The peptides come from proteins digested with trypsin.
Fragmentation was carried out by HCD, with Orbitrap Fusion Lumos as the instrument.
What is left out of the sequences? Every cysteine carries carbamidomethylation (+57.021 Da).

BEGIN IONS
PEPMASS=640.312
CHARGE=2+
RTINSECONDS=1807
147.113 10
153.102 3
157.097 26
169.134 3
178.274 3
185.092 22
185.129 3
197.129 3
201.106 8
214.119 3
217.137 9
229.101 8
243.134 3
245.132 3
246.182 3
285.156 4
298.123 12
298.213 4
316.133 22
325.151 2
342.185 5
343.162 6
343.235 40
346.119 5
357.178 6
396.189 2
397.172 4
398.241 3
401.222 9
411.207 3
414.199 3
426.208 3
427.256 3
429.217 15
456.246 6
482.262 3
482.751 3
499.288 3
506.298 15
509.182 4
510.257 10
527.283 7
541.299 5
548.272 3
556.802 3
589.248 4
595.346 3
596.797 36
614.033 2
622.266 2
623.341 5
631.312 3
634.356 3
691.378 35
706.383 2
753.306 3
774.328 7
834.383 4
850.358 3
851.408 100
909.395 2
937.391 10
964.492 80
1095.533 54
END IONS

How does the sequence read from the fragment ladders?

The precursor, m/z 640.312 with charge state 2+, has neutral mass 1278.609 Da.

y series, read from the C-terminus, beginning at water plus a proton (19.018):
y1 147.113: +128.095 = K
y2 246.182: +99.069 = V
y3 343.235: +97.053 = P
y4 506.298: +163.063 = Y
y5 634.356: +128.058 = Q
y6 691.378: +57.022 = G
y7 851.408: +160.030 = C(+57.02)
y8 964.492: +113.084 = L/I
y9 1095.533: +131.041 = M
Subtracting the last y ion from MH+: 184.08 = a gap consistent with P + S

In the b series, reading runs from the N-terminus and begins at a proton (1.007):
b2 185.092: +184.085 = a gap consistent with P + S
b3 316.133: +131.041 = M
b4 429.217: +113.084 = L/I
b5 589.248: +160.031 = C(+57.02)
b7 774.328: +185.080 = a gap consistent with A + N, or G + Q
b8 937.391: +163.063 = Y
Remaining mass between the last b ion and MH+ - H2O: 324.22 = an open gap

Reading, N- to C-terminus: (184.085 Da)MLCGQYPVK (unresolved stretches are given as masses). I and L are not distinguished.

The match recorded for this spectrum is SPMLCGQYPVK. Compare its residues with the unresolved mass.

- SP: calculated 184.085, observed 184.085
The peptide's calculated mass is 1278.610 Da.

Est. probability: 0.99
Fragment annotation: 147.113 y1, 157.097 a2, 169.134 PV-CO internal, 185.092 b2, 197.129 PV internal, 201.106 PM-CO internal, 217.137 ML-CO internal, 229.101 PM internal, 245.132 ML internal, 246.182 y2, 298.123 b3-H2O, 316.133 b3, 342.185 PML internal, 343.235 y3, 346.119 CGQ internal, 401.222 a4, 411.207 b4-H2O, 426.208 y7 2+, 429.217 b4, 482.751 y8 2+, 506.298 y4, 509.182 CGQY internal, 548.272 y9 2+, 589.248 b5, 596.797 y10 2+, 631.312 p-H2O 2+, 634.356 y5, 691.378 y6, 774.328 b7, 834.383 y7-NH3, 851.408 y7, 909.395 a8, 937.391 b8, 964.492 y8, 1095.533 y9